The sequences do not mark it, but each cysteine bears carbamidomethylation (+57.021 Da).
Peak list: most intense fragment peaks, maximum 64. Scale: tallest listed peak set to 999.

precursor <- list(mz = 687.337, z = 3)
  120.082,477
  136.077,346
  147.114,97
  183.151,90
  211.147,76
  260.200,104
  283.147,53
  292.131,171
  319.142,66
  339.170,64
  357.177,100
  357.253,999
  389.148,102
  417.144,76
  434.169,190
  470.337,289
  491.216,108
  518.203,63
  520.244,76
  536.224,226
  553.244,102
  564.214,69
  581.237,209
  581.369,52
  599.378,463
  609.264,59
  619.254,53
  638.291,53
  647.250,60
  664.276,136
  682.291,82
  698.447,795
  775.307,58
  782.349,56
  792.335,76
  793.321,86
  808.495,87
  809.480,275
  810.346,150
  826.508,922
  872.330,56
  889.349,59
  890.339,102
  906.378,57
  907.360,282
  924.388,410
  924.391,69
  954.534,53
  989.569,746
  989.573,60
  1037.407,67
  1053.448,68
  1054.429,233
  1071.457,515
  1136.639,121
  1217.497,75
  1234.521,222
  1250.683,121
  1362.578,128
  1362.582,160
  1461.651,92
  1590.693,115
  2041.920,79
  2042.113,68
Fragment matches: y1+ +K 147.114 | y2+ +L 260.200 | y3+ +P 357.253 | y4+ +I 470.337 | y5+ +E 599.378 | y6+ +V 698.447 | y7+ +Q 826.508 | y8+ +Y 989.569 | y9+ +F 1136.639 | y10+ +N 1250.683 | b3+ +FGN 319.142 | b4+ +D 434.169 | b5+ +F 581.237 | b6+ +T 682.291 | b7+ +Q 810.346 | b8+ +N 924.388 | b9+ +F 1071.457 | b10+ +Y 1234.521 | b11+ +Q 1362.578 | b12+ +V 1461.651 | b13+ +E 1590.693 | y5-H2O+ 581.369 | y7-H2O+ 808.495 | y7-NH3+ 809.480 | b4-NH3+ 417.144 | b5-NH3+ 564.214 | b6-H2O+ 664.276 | b7-H2O+ 792.335 | b7-NH3+ 793.321 | b8-H2O+ 906.378 | b8-NH3+ 907.360 | b9-H2O+ 1053.448 | b9-NH3+ 1054.429 | b10-NH3+ 1217.497 | a5+ 553.244 | a7+ 782.349 | int. IP-CO 183.151 | int. IP 211.147 | int. YQ 292.131 | int. QVE-H2O 339.170 | int. QVE 357.177 | int. YQVE 520.244 | imm. F 120.082 | imm. Y 136.077
Top hit: FGNDFTQNFYQVEIPLK
Estimated confidence: almost certain, 99%
Calculated mass: 2059.0051 Da | Cleavages seen: 14 of 16 | Protein match: SprA (sprA, Q5I6C7) | Residues: 1385-1401 | Species: Flavobacterium johnsoniae | Precursor neutral mass: 2058.989 Da

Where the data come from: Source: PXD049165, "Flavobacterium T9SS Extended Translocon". Source species: Flavobacterium johnsoniae UW101. Enzyme: trypsin. The data come from TripleTOF 5600.